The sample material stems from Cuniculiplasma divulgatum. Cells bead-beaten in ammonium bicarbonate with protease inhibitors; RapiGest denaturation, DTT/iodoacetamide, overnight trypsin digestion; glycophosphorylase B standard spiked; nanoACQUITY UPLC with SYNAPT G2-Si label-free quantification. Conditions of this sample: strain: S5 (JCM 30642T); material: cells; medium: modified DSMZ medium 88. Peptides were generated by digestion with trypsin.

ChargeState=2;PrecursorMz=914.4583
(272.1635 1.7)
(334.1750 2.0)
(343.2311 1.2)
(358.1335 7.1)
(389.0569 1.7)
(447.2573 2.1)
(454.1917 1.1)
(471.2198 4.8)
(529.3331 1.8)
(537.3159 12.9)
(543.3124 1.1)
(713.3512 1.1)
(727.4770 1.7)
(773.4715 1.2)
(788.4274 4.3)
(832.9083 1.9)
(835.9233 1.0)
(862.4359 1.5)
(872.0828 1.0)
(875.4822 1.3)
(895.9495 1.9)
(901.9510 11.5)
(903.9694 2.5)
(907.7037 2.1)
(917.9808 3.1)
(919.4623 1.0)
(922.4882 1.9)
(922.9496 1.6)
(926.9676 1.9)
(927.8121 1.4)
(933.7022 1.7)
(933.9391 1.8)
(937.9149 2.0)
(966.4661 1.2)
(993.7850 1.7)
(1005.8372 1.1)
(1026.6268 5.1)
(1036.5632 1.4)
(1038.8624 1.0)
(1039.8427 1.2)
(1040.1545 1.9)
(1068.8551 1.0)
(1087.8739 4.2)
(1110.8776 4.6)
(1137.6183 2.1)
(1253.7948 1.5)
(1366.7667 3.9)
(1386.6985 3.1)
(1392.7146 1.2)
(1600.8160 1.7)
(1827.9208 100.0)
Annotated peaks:
1036.5632 → y10+
1137.6183 → y11+
1600.8160 → y15+
875.4822 → y8-NH3+
1827.9208 → parent+
Best hit: NLNSDFTGSSGLIFDIK
ID confidence: about even
Neutral mass: 1826.902 Da